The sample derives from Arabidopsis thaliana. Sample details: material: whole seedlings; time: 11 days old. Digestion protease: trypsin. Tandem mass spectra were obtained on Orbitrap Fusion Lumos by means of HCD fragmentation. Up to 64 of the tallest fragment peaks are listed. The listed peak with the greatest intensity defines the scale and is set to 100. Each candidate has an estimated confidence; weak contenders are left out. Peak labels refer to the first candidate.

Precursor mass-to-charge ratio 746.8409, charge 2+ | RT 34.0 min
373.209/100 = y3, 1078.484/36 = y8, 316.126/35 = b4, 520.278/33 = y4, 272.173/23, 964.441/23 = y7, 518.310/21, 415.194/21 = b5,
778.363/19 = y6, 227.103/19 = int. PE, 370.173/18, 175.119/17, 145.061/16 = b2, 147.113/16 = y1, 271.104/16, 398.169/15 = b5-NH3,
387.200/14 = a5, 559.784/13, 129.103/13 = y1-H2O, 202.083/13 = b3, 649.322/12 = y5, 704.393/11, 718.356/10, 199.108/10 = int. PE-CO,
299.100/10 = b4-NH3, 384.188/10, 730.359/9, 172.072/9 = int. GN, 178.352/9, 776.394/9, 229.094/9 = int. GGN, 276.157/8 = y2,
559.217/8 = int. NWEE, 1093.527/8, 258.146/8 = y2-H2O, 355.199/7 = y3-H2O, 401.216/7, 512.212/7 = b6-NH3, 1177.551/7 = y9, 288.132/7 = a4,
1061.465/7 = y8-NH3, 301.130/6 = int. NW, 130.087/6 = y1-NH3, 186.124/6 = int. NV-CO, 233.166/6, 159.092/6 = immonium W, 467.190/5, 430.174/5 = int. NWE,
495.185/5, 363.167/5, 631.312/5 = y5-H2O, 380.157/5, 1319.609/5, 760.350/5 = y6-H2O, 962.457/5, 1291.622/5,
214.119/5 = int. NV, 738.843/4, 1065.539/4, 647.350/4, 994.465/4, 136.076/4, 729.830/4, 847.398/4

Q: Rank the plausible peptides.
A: SGGNVNWEEFPEK
ID confidence: 0.99

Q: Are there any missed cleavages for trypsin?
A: There are none.

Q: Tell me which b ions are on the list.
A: b2, b3, b4 and b5.